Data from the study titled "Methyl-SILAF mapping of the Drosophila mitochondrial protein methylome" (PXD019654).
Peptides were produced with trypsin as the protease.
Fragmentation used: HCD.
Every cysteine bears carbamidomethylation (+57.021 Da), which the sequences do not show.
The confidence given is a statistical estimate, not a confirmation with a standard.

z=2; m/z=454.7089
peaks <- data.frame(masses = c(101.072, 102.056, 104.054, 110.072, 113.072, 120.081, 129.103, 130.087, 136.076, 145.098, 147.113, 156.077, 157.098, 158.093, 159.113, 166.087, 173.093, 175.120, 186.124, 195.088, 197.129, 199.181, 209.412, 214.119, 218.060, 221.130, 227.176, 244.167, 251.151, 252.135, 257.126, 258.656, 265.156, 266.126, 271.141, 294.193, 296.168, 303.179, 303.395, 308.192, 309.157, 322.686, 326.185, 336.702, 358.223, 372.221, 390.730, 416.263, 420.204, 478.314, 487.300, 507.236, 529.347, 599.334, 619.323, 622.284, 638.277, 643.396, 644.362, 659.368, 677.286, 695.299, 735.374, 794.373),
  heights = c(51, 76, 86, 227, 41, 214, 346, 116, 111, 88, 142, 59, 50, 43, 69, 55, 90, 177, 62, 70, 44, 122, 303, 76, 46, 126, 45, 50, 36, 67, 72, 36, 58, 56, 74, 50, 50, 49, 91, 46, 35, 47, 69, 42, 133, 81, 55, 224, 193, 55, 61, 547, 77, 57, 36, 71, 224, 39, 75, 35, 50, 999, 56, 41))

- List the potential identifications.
  GGVGMSGMGR
Match confidence: firm

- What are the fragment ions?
  104.05 immonium M, 158.09 y1-NH3, 175.12 y1, 186.12 a3, 214.12 b3, 271.14 b4, 420.20 y4, 507.24 y5, 638.28 y6, 695.30 y7, 794.37 y8

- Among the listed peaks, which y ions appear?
  y1, y4, y5, y6, y7 and y8.

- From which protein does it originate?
  Aldehyde dehydrogenase type III, isoform Q (Aldh-III, A0A0C4DHC8), residues 469 to 478 (other genes whose proteins hold it: 2).

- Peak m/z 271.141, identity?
  Assignment for m/z 271.141: b4, i.e. the first 4 residues (GGVG), charge 1+.

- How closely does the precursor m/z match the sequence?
  With a calculated m/z of 454.7075, the error comes to +3.1 ppm.